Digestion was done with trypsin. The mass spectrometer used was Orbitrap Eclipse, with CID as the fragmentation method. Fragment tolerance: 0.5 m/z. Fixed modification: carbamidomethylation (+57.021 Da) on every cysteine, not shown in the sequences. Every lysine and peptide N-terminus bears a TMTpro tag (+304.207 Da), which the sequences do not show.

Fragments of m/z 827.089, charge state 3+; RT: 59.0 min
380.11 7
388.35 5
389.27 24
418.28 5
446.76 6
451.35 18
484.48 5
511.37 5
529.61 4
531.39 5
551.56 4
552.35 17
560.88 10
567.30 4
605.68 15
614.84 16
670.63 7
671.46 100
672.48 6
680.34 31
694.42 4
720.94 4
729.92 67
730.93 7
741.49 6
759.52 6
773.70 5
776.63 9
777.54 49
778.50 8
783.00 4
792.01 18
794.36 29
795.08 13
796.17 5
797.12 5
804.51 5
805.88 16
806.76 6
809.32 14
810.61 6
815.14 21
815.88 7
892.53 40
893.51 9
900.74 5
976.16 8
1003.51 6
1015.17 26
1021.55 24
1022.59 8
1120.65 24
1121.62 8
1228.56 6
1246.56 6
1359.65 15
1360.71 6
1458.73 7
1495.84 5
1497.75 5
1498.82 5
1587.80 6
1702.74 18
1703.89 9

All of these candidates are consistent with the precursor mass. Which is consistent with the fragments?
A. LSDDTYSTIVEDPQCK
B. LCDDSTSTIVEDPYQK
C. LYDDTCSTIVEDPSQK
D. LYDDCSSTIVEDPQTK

LYDDCSSTIVEDPQTK, choice D. Matched fragment ions of the b and y series: 2 for A, 3 for B, 3 for C and 17 for D.

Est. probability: 99%
Peak labels: 451.35 y1 | 552.35 y2 | 777.54 y4 | 389.27 y4++ | 892.53 y5 | 446.76 y5++ | 1021.55 y6 | 511.37 y6++ | 1120.65 y7 | 560.88 y7++ | 418.28 b1 | 1246.56 b8 | 1359.65 b9 | 1458.73 b10 | 729.92 b10++ | 1587.80 b11 | 794.36 b11++ | 1702.74 b12 | 1015.17 b15++ | 759.52 y4-H2O | 1003.51 y6-H2O | 1228.56 b8-H2O | 614.84 b8-H2O++ | 671.46 b9-H2O++ | 720.94 b10-H2O++ | 680.34 y3 or b9++ | 778.50 y4 isotope | 893.51 y5 isotope | 1121.62 y7 isotope | 1360.71 b9 isotope | 1703.89 b12 isotope